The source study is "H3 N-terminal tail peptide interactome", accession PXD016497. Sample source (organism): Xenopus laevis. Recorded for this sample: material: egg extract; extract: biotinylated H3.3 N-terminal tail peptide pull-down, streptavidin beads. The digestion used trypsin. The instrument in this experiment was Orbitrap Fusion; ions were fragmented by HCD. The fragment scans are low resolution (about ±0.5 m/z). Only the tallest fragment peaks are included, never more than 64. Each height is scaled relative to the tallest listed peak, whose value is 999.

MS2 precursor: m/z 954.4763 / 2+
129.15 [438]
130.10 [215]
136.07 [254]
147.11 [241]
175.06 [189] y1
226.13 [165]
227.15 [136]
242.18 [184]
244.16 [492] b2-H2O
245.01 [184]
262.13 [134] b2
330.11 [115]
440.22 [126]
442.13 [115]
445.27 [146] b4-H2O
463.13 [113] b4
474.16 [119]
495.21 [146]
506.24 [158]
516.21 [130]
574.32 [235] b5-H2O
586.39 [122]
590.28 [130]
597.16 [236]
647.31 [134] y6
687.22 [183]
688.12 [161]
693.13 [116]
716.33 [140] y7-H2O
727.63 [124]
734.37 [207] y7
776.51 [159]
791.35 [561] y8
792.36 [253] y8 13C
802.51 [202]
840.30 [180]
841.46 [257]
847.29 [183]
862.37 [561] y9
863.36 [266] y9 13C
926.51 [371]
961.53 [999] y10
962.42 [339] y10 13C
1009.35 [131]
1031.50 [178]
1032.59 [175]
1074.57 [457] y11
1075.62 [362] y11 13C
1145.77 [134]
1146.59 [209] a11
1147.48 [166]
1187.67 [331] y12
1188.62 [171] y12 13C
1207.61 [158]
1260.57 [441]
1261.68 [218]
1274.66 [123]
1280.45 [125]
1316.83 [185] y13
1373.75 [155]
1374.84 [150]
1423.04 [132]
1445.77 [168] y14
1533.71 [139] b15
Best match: FNNSEELIVAGSQSGSLR (prob. 0.99)
Modifications: none; Elemental formula: C80H130N24O30; Monoisotopic mass: 1906.9385 Da; Mass error: -0.2 ppm; Share of listed intensity explained: 48%; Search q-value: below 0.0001; Measured neutral mass: 1906.938 Da; Order not shown by the fragments: F1-N2, N3-S4, Q13-G15, S16-L17